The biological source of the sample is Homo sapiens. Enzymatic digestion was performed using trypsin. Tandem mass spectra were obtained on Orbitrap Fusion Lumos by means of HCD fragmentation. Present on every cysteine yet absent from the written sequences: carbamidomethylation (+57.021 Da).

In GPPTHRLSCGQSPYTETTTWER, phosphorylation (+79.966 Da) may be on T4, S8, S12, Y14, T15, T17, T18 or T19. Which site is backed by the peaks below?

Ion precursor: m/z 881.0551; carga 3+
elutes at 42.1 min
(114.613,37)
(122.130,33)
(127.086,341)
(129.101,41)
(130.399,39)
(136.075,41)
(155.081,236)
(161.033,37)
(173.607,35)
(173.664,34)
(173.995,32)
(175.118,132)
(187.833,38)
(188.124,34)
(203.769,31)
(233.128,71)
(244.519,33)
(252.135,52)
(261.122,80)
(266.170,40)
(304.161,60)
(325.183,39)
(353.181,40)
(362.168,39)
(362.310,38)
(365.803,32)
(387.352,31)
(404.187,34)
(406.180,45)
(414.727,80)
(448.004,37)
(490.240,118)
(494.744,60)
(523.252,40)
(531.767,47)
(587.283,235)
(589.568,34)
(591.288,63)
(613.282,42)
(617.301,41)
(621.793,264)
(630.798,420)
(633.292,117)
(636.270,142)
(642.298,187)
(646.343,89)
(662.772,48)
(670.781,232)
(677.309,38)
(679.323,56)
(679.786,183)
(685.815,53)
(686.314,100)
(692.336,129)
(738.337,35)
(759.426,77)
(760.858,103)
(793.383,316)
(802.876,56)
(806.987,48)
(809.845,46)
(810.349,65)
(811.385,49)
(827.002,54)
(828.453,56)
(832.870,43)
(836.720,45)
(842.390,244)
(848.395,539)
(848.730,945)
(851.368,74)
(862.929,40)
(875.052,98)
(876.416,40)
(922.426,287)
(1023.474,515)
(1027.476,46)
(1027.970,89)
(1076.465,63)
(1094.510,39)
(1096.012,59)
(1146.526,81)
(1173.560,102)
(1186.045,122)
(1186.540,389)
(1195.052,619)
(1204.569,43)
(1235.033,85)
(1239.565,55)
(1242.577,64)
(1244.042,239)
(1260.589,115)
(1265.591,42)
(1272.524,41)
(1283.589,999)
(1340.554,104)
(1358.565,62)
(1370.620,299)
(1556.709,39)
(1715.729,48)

The site is S8, and the peptide is written GPPTHRLS(+79.97)CGQSPYTETTTWER. The observation of b4 at 353.181, b6 at 646.343 and b7 at 759.426 is consistent with S8 and inconsistent with T4. b11++ at 636.270, y11++ at 685.815 and y11 at 1370.620 will fit S8 but will not fit S12. Ion evidence (y9 at 1186.540, y10 at 1283.589 and y11 at 1370.620) fits S8, not Y14.

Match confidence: secure
Ion assignments: 127.086 is a2, 136.075 is imm Y, 155.081 is b2, 175.118 is y1, 233.128 is PY-CO internal, 252.135 is b3, 261.122 is PY internal, 304.161 is y2, 353.181 is b4, 362.168 is PYT internal, 414.727 is b8-H3PO4++, 490.240 is b5, 494.744 is b9-H3PO4++, 523.252 is b10-H3PO4++, 587.283 is b11-H3PO4++, 591.288 is y4, 630.798 is b12-H3PO4++, 633.292 is y10-H2O++, 636.270 is b11++, 642.298 is y10++, 646.343 is b6, 670.781 is b12-H2O++, 679.323 is b13-H3PO4++, 679.786 is b12++, 685.815 is y11++, 692.336 is y5, 759.426 is b7, 760.858 is b14-H3PO4++, 793.383 is y6, 809.845 is b14++, 810.349 is b14++ iso1, 811.385 is b15-H3PO4++, 828.453 is b8-H3PO4, 848.395 is precursor-H3PO4+++, 848.730 is precursor-H3PO4+++ iso1, 851.368 is b15-H2O++, 875.052 is precursor-H2O+++, 922.426 is y7, 1023.474 is y8, 1027.476 is b19-H3PO4++, 1027.970 is b19-H3PO4++ iso1, 1076.465 is b19++, 1146.526 is y19-H3PO4++, 1173.560 is b11-H3PO4, 1186.540 is y9, 1195.052 is y20-H3PO4++, 1235.033 is y20-H2O++, 1244.042 is y20++, 1260.589 is b12-H3PO4, 1283.589 is y10, 1340.554 is b12-H2O, 1358.565 is b12, 1370.620 is y11, 1715.729 is y14